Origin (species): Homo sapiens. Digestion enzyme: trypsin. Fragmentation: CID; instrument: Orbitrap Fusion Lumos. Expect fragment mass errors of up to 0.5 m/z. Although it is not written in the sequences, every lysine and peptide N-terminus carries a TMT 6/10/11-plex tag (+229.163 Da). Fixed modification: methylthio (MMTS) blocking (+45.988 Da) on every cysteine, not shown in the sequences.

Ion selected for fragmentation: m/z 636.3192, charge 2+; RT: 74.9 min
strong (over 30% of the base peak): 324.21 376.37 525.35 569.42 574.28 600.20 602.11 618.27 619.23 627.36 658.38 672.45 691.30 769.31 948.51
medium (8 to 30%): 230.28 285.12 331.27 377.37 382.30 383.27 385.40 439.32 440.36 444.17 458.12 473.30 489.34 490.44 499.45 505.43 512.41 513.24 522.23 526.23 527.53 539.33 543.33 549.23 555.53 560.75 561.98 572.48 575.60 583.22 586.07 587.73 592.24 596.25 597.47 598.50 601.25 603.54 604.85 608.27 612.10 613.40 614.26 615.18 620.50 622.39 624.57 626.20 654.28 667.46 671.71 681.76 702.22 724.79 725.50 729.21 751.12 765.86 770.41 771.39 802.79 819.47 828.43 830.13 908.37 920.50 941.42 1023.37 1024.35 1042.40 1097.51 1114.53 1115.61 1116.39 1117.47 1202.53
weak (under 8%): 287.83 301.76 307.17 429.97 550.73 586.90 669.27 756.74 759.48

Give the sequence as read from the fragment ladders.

Precursor m/z 636.3192 at 2+ works out to 1270.624 Da neutral mass.

From the C-terminus, the y series, with water plus one proton (19.018) as its origin:
y2 324.21: +305.19 = possibly C(+45.99) + R (order not shown)
y4 600.20: +275.99 = possibly E + F, or E + M(+15.99), or L/I + Y (order not shown)
y5 729.21: +129.01 = E
y6 828.43: +99.22 = V
y7 941.42: +112.99 = L/I
Between the last y ion and the whole peptide (MH+): 330.21 = T with the terminal +229.16

b ladder as read from the N-terminus, with a proton (1.007) as the base:
b1 331.27: +330.26 = T with the terminal +229.16
b2 444.17: +112.90 = L/I
b3 543.33: +99.16 = V
b4 672.45: +129.12 = E
b5 819.47: +147.02 = F
b6 948.51: +129.04 = E
b7 1097.51: +149.00 = C(+45.99)
Last b ion to MH+ minus water: 156.11 = R

Sequence matched: TIVEFECR (theoretical mass 1270.625 Da). The ladders do not distinguish L from I.

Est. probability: 0.99
Fragment ions: y2-NH3 = 307.17 | y2 = 324.21 | b1 = 331.27 | b2 = 444.17 | b3-H2O = 525.35 | b3-H2O iso1 = 526.23 | b3 = 543.33 | y4-NH3 = 583.22 | y4 = 600.20 | y4 iso1 = 601.25 | precursor-H2O(2+) = 627.36 | b4 = 672.45 | y5 = 729.21 | b5 = 819.47 | y6 = 828.43 | y7 = 941.42 | b6 = 948.51 | b7 = 1097.51